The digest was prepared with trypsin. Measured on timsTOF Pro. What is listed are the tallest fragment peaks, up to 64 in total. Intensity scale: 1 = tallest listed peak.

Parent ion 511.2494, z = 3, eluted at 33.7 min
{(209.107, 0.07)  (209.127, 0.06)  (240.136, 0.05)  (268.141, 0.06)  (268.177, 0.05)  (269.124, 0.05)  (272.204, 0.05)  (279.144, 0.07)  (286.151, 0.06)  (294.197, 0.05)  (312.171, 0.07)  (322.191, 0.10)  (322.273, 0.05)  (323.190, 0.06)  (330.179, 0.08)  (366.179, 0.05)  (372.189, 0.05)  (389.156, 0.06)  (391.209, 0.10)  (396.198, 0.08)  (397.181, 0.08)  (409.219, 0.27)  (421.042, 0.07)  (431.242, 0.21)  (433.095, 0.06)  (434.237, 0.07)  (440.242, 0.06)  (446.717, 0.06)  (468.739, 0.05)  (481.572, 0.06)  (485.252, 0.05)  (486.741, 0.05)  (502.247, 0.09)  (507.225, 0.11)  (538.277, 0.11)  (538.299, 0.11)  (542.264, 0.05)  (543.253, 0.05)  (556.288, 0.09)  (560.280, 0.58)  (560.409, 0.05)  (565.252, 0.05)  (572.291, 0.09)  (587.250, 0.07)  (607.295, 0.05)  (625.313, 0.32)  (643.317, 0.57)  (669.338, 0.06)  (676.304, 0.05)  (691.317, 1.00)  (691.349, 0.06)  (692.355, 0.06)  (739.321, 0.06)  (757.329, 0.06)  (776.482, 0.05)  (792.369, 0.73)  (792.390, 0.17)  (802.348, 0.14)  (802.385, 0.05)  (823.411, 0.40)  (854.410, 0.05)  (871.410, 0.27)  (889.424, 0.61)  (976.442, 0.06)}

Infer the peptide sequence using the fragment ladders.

Precursor: m/z 511.2494; charge: 3+; neutral mass: 1530.726 Da.

y ladder, read from the C-terminal end, beginning with water plus a proton (19.018):
y 431.242: +412.224 = residues not identified by this step
y 560.280: +129.038 = E
y 691.317: +131.037 = M
y 792.369: +101.052 = T
y 889.424: +97.055 = P
y 976.442: +87.018 = S
Delta (MH+ - last y): 555.29 = residues not identified by this step

b ions: N-terminus first, starting mass one proton (1.007):
b2 209.107: +208.100 = possibly A + H
b3 322.191: +113.084 = L/I
b4 409.219: +87.028 = S
b5 556.288: +147.069 = F
b6 643.317: +87.029 = S

Sequence with mass gaps: [208.100]LSFSPTME[412.224]. L stands for leucine or isoleucine, which have the same mass.

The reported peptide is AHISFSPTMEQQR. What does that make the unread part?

AH weighs 208.096, for the gap of 208.100.
QQR weighs 412.218, for the gap of 412.224.
Its calculated mass is 1530.725 Da, and the precursor gives 1530.726.

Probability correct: 99%
Ion assignments:
* 431.242 = y3
* 560.280 = y4
* 691.317 = y5
* 792.369 = y6
* 889.424 = y7
* 976.442 = y8
* 209.107 = b2
* 322.191 = b3
* 409.219 = b4
* 556.288 = b5
* 643.317 = b6
* 486.741 = b9^2+
* 286.151 = y2-NH3
* 542.264 = y4-H2O
* 543.253 = y4-NH3
* 871.410 = y7-H2O
* 391.209 = b4-H2O
* 538.277 = b5-H2O
* 625.313 = b6-H2O
* 823.411 = b8-H2O
* 294.197 = a3
* 485.252 = internal HISF
* 587.250 = internal PTMEQ